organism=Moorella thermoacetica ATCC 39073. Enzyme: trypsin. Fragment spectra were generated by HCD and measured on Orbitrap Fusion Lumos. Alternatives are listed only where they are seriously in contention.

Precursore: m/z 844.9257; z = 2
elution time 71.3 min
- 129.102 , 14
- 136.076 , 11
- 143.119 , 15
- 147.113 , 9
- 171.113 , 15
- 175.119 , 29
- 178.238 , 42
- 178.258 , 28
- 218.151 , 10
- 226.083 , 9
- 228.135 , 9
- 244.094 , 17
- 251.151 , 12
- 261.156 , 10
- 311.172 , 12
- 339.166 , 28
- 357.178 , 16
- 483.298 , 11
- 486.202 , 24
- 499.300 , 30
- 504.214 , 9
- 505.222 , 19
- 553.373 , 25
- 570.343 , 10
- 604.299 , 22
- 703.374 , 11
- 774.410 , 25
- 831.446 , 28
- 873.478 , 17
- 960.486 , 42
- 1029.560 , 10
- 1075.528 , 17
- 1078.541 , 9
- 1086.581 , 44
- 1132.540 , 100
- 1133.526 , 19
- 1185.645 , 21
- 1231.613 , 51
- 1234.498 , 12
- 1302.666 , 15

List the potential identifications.
ENLM(+15.99)VGGVVAVVDENK (probable)

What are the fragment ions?
147.113 y1; 261.156 y2; 505.222 y4; 604.299 y5; 703.374 y6; 774.410 y7; 873.478 y8; 1029.560 y10; 1086.581 y11; 1185.645 y12; 244.094 b2; 357.178 b3; 504.214 b4; 129.102 y1-H2O; 226.083 b2-H2O; 339.166 b3-H2O; 486.202 b4-H2O

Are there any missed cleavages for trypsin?
The peptide contains none.

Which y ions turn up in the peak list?
y1, y2, y4, y5, y6, y7, y8, y10, y11 and y12.

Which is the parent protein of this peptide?
4Fe-4S ferredoxin, iron-sulfur binding protein (Moth_1194, Q2RJ81), residues 1405 to 1420 (not unique: other genes encoding it, 3).

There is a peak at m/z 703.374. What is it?
m/z: 703.374 | Ion: y6 | Description: the last 6 residues (VVDENK), charge 1+